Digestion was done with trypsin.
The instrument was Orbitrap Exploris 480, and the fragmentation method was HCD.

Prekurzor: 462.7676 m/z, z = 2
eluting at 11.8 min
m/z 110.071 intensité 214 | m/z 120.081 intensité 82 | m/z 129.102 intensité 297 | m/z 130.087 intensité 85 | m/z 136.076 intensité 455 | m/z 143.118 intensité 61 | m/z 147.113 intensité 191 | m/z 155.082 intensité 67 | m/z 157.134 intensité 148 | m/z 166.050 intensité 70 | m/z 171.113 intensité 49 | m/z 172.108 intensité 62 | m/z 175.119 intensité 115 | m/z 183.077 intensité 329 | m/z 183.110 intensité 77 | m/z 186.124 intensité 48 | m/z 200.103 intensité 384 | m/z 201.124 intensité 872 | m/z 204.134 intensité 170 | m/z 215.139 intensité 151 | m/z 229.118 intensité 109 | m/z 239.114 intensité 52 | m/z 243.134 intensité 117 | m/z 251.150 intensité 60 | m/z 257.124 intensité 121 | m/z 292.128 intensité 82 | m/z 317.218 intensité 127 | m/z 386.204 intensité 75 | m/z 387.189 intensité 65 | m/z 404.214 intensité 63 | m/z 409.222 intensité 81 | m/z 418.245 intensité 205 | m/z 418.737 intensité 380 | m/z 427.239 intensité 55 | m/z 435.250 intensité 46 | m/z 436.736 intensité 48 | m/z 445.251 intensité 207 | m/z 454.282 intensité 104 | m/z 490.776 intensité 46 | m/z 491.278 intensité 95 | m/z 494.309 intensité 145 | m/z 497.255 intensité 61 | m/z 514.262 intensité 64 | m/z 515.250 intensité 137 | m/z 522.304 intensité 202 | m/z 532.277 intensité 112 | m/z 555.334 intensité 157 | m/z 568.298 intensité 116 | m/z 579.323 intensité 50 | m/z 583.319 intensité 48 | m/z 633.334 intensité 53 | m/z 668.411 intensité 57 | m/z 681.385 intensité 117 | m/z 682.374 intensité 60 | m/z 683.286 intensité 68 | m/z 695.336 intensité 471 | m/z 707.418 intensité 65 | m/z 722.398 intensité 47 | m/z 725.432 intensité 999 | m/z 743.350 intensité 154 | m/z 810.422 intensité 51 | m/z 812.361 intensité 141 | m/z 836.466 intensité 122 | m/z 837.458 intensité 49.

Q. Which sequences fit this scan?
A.
1) AQGLTHLGK [0.99]

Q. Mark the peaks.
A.
  725.432 y7
  200.103 b2
  418.737 y8-NH3^2
  183.077 b2-NH3
  129.102 y1-H2O
  110.071 imm H
  418.245 y8-H2O^2
  147.113 y1
  204.134 y2
  555.334 y5
  317.218 y3
  836.466 y8-NH3
  257.124 b3
  454.282 y4
  130.087 y1-NH3
  409.222 int(GLTH)
  707.418 y7-H2O
  172.108 a2
  668.411 y6
  239.114 b3-H2O
  186.124 y2-H2O

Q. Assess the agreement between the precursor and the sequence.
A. Calculation gives m/z 462.7667, hence an error of +1.9 ppm.

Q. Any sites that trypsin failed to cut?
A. None present.

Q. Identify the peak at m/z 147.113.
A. m/z 147.113 is labelled y1, which refers to the last residue (K), charge 1+.